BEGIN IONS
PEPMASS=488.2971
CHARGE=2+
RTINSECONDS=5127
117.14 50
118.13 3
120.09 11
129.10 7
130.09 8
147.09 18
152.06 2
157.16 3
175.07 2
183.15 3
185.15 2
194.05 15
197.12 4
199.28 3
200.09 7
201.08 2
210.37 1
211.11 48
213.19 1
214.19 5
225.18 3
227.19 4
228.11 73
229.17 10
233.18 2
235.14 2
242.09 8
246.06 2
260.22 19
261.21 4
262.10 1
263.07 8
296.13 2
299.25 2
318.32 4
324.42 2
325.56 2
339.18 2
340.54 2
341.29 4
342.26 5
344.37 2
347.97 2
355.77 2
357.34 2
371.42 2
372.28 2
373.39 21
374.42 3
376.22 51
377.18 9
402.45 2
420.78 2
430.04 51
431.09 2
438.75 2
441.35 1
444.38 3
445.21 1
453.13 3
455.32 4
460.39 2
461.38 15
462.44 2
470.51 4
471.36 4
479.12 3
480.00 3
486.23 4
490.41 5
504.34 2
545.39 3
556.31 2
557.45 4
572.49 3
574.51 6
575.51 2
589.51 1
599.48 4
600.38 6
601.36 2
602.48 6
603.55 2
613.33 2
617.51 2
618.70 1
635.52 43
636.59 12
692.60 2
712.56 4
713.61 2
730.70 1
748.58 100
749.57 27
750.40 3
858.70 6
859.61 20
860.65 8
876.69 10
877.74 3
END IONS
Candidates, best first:
  VQLFDLLK - very strong, 99%
Molecular formula: C47H78N10O12 | Theoretical neutral mass: 974.5801 Da | Precursor mass error: -0.4 ppm | Intensity explained: 57% | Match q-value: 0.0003 | Measured neutral mass: 974.580 Da | Residues whose order the peaks leave open: F4-D5
Fragment annotation: y1 at 147.09 | y2 at 260.22 | y3 at 373.39 | y5 at 635.52 | y6 at 748.58 | y7 at 876.69 | b2 at 228.11 | b3 at 341.29 | y1-NH3 at 130.09 | y5-H2O at 617.51 | y7-H2O at 858.70 | y7-NH3 at 859.61 | y7-H2O++ at 430.04 | b2-NH3 at 211.11 | immonium F at 120.09 | y3 isotope at 374.42 | y5 isotope at 636.59 | y6 isotope at 749.57 | y7-NH3 isotope at 860.65 | y7 isotope at 877.74

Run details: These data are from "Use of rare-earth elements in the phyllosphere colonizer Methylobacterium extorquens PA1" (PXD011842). The sample was taken from Methylorubrum extorquens PA1. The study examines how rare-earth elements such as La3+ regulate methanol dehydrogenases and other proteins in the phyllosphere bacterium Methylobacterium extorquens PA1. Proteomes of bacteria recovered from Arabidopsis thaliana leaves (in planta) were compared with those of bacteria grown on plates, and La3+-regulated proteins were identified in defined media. Conditions of this sample: strain: PA1; material: bacterial cells. Protease used: trypsin. Fragment spectra were generated by HCD and measured on Orbitrap Fusion. The fragment scans are low resolution (about ±0.5 m/z).